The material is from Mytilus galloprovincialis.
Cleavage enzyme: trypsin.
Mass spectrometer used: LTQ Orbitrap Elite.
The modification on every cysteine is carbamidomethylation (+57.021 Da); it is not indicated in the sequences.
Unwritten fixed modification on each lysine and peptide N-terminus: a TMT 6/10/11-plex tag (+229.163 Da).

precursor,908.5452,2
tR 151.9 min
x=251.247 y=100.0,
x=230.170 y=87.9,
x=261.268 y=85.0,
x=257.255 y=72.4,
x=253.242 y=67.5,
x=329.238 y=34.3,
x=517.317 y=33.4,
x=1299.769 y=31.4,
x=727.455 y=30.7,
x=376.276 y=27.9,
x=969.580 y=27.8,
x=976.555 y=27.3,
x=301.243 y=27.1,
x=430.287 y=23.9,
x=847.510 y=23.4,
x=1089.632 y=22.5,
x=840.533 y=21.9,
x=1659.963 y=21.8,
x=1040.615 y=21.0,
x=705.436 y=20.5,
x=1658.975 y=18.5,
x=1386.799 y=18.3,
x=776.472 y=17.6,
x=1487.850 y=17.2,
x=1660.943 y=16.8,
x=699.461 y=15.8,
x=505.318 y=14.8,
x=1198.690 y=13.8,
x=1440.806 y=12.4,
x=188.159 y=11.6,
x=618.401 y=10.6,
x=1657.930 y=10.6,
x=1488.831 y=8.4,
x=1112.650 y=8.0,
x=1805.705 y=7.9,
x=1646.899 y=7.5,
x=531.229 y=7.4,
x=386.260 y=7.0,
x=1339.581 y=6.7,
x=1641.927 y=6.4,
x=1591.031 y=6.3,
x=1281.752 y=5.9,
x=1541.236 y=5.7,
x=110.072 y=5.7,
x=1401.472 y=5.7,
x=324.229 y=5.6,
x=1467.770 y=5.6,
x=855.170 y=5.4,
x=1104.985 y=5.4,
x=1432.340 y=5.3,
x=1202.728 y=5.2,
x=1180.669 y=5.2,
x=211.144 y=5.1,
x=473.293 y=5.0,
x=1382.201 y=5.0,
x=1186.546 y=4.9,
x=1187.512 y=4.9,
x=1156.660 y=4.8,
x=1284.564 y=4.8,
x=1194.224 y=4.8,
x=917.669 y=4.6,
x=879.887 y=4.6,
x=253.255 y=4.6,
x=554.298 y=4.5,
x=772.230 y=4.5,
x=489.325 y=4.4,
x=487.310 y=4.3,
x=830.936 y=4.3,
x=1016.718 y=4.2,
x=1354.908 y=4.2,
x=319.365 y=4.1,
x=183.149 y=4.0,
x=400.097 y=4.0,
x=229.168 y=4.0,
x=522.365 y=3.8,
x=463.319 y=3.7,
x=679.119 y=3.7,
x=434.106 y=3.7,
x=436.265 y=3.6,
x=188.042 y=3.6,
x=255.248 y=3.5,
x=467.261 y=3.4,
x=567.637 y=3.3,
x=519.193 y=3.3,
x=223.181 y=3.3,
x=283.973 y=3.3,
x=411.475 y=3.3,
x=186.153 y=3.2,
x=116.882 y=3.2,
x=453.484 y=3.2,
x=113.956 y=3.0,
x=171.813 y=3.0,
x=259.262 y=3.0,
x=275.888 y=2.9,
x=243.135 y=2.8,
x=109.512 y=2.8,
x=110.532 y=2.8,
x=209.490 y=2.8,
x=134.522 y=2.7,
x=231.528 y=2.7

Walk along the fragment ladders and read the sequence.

The precursor ion at m/z 908.5452 carries charge 2+, so its neutral mass is 1815.076 Da.

y series, C-terminal residue first, counted from water plus a proton (19.018):
y1 376.276: +357.258 = K(+229.16)
y2 505.318: +129.042 = E
y3 618.401: +113.083 = L/I
y4 705.436: +87.035 = S
y5 776.472: +71.036 = A
y6 847.510: +71.038 = A
y7 976.555: +129.045 = E
y8 1089.632: +113.077 = L/I
y9 1202.728: +113.096 = L/I
y10 1299.769: +97.041 = P
y11 1386.799: +87.030 = S
y12 1487.850: +101.051 = T
Delta (MH+ - last y): 328.23 = V with the terminal +229.16

b series (read from the N-terminus; start 1.007, a proton):
b1 329.238: +328.231 = V with the terminal +229.16
b2 430.287: +101.049 = T
b3 517.317: +87.030 = S
b5 727.455: +210.138 = a gap, perhaps L/I + P
b6 840.533: +113.078 = L/I
b7 969.580: +129.047 = E
b8 1040.615: +71.035 = A
b10 1198.690: +158.075 = a gap, perhaps A + S, or G + T
b12 1440.806: +242.116 = a gap, perhaps E + L/I, or N + Q
Interval from the last b ion to the full peptide (MH+ less H2O): 357.27 = K(+229.16)

VTSPLIEAASIEK matches; calculated mass 1815.076 Da. The masses do not tell L from I, so that choice is not read from the ladders.

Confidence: firm
Fragment matches:
m/z 230.170: cleaved tag
m/z 329.238: b1
m/z 517.317: b3
m/z 1299.769: y10
m/z 727.455: b5
m/z 376.276: y1
m/z 969.580: b7
m/z 976.555: y7
m/z 301.243: a1
m/z 430.287: b2
m/z 847.510: y6
m/z 1089.632: y8
m/z 840.533: b6
m/z 1040.615: b8
m/z 705.436: y4
m/z 1386.799: y11
m/z 776.472: y5
m/z 1487.850: y12
m/z 699.461: a5
m/z 505.318: y2
m/z 1198.690: b10
m/z 1440.806: b12
m/z 618.401: y3
m/z 1281.752: y10-H2O
m/z 324.229: PLI internal
m/z 1202.728: y9
m/z 1180.669: b10-H2O
m/z 489.325: a3
m/z 487.310: y2-H2O